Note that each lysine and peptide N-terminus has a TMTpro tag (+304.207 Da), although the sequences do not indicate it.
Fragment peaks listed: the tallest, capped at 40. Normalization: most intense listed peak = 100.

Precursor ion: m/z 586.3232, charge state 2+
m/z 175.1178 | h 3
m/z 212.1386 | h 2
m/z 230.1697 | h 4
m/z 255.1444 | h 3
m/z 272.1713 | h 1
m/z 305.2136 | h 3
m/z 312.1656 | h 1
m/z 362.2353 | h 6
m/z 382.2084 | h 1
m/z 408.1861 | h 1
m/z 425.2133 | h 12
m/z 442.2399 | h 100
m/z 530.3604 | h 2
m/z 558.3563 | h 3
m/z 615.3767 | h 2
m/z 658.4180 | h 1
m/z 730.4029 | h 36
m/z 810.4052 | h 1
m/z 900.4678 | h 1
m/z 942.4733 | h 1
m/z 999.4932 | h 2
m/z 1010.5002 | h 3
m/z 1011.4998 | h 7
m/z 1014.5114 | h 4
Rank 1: GPVGDP[+15.9949]GPR
How sure: 0.75
Other contenders: something else, 0.25
Measured neutral mass: 1170.632 Da
Explained peaks: 175.1178 [y1+]; 255.1444 [y2-NH3+]; 272.1713 [y2+]; 305.2136 [cleaved tag]; 312.1656 [y3-NH3+]; 362.2353 [b1+]; 425.2133 [y4-NH3+]; 442.2399 [y4+]; 530.3604 [a3+]; 558.3563 [b3+]; 615.3767 [b4+]; 730.4029 [b5+]; 810.4052 [y8+]; 900.4678 [b7+]

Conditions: The sample under study is from Mus musculus. Sample details: strain: C57BL/6J; genotype: wild type; mixed in run: ages 6, 15, 24 and 30 months. Enzymatic digestion was performed using trypsin. Measurements were performed with Orbitrap Fusion Lumos as the instrument.